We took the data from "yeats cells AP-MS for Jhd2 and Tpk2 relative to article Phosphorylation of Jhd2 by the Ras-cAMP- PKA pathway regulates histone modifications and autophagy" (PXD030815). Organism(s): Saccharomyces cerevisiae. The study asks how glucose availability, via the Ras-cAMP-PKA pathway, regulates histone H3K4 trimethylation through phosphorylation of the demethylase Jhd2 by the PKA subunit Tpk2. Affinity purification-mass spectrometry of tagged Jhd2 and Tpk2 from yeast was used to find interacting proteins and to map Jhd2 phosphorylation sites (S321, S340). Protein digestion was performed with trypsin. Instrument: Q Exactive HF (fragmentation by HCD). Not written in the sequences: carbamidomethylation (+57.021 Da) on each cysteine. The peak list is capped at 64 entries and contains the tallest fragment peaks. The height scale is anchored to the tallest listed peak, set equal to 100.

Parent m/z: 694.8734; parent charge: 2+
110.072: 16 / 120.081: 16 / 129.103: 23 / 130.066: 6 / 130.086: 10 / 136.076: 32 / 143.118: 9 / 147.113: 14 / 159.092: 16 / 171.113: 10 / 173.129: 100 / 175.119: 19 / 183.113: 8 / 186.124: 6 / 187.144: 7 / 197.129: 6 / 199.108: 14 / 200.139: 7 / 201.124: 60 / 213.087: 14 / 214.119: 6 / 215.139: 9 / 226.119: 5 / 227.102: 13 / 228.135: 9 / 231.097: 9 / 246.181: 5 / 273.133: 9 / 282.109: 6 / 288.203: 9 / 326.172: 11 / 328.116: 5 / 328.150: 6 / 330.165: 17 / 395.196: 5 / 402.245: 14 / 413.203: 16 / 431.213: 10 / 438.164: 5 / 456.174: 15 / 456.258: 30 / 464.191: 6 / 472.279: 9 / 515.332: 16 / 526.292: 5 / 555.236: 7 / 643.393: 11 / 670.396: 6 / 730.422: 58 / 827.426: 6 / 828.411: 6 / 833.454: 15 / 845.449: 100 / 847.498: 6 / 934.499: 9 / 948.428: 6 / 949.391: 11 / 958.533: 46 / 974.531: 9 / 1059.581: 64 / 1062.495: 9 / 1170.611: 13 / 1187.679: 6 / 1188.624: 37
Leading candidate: SLETLDSQLNLR (confidence 99%)
Elemental formula: C58H101N17O22; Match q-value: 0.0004; Protein: Glutamate--tRNA ligase, cytoplasmic (GUS1, P46655); Residues: 97-108; Protein's organism: Saccharomyces cerevisiae; Measured neutral mass: 1387.732 Da; Peptide ends: one end was not made by the enzyme
Fragment assignments:
173.13 a2
175.12 y1
183.11 b2-H2O
187.14 int. TL-CO
197.13 int. TL-H2O
200.14 int. LN-CO
201.12 b2
213.09 int. ET-H2O
215.14 int. TL
228.14 int. LN
231.10 int. ET
288.20 y2
330.17 b3
402.25 y3
413.20 b4-H2O
431.21 b4
515.33 y4
526.29 b5-H2O
643.39 y5
730.42 y6
845.45 y7
958.53 y8
1059.58 y9
1170.61 y10-H2O
1188.62 y10